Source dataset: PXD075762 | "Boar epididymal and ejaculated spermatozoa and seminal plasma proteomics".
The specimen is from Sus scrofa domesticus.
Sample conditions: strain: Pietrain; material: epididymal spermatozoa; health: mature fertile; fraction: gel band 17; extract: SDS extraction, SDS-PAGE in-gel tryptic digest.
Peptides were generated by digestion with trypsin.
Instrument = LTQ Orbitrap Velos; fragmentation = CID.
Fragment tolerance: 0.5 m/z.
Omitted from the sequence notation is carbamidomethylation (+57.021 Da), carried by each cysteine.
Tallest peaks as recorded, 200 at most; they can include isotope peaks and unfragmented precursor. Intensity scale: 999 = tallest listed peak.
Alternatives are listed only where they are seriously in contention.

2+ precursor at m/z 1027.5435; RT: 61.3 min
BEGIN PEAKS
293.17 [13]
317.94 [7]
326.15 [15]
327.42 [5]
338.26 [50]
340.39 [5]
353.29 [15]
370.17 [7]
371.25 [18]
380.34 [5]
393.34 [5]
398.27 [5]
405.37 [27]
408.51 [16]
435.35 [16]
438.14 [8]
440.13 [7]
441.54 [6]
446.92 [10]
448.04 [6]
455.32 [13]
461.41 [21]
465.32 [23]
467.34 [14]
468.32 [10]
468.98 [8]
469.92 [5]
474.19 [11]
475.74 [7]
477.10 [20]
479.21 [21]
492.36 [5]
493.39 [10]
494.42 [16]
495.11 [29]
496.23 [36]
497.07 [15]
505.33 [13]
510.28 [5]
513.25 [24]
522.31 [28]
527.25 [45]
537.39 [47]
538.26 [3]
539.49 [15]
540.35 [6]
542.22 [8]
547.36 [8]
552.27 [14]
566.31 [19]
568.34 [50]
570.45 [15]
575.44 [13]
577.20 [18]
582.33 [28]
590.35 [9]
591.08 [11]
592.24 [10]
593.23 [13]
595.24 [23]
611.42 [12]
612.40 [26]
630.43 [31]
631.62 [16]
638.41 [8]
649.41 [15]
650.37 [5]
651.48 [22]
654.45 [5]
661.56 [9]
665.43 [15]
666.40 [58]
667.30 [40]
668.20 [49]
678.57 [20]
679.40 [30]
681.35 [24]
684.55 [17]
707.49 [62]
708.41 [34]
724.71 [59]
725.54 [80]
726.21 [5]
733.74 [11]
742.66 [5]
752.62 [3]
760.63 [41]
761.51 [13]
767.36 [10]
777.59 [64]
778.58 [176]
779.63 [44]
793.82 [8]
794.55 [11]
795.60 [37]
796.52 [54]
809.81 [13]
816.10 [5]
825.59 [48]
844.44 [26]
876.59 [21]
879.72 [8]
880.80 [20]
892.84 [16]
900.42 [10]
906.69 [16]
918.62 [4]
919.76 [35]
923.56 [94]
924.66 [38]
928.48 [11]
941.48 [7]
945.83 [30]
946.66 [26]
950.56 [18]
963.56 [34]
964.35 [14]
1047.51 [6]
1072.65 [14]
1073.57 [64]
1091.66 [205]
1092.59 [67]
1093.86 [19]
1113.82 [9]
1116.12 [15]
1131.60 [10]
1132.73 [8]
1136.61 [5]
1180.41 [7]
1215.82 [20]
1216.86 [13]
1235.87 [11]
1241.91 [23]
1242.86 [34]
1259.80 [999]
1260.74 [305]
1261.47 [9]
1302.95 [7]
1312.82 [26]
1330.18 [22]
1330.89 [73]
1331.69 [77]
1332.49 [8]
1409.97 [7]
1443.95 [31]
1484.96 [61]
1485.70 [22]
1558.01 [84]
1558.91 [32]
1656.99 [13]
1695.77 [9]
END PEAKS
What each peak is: y5 527.25 | y7 +PT 725.54 | y9 +PT 923.56 | y11 +PA 1091.66 | y13 +PA 1259.80 | y13^2+ 630.43 | y14 +A 1330.89 | y15 +L 1443.95 | y16 +N 1558.01 | b8 795.60 | b10 +PA 963.56 | y11-H2O 1073.57 | y13-H2O 1241.91 | y13-NH3 1242.86 | b5-H2O 479.21 | b8-H2O 777.59 | b8-NH3 778.58 | y9 iso1 924.66 | y11 iso1 1092.59 | y13 iso1 1260.74 | y16 iso1 1558.91
Peptide call: GPGWVNLAPAPAPTPTPASPR, probability 0.99
Modifications: none
Molecular formula: C94H144N26O26
Monoisotopic mass: 2053.0745 Da
Precursor error: -1.0 ppm
Intensity explained: 52%
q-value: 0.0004
Precursor neutral mass: 2053.072 Da
Order not fixed by the main ion series: G1-V5, P9-A10, P11-A12, P13-T14, P15-T16, P17-R21